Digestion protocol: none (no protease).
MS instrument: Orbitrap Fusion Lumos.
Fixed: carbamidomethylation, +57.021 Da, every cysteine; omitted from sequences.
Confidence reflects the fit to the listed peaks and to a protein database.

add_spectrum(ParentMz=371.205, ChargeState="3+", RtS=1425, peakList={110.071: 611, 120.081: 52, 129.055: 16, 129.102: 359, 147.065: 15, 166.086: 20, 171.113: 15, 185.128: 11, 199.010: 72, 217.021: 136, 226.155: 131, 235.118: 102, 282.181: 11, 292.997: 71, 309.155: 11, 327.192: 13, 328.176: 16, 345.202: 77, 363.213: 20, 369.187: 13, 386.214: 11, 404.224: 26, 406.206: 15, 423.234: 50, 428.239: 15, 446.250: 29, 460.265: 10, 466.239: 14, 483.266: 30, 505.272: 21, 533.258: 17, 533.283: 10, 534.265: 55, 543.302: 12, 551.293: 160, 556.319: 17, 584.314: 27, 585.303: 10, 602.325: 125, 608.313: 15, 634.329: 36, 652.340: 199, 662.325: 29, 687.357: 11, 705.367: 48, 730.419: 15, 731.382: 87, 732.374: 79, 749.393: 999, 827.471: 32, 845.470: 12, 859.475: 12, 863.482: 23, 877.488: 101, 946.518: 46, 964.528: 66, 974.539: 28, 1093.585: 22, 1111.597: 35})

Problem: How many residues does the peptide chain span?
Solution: It has 9 residues.

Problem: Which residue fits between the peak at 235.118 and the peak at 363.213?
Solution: Taking the difference yields 128.095, in agreement with lysine (K), residue mass 128.095.

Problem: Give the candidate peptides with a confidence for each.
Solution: HPKPTQRTF (prob. 0.99)

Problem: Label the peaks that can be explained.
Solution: [(110.07, "H immonium"), (120.08, "F immonium"), (166.09, "y1"), (226.16, "internal-PK"), (235.12, "b2"), (345.20, "b3-H2O"), (363.21, "b3"), (386.21, "internal-TQR"), (406.21, "y3-NH3"), (423.23, "y3"), (460.27, "b4"), (483.27, "internal-PTQR"), (533.28, "y4-H2O"), (534.27, "y4-NH3"), (543.30, "b5-H2O"), (551.29, "y4"), (584.31, "internal-PTQRT"), (634.33, "y5-H2O"), (652.34, "y5"), (731.38, "y6-H2O"), (749.39, "y6"), (845.47, "b7"), (859.48, "y7-H2O"), (877.49, "y7"), (946.52, "b8"), (974.54, "y8"), (1111.60, "precursor")]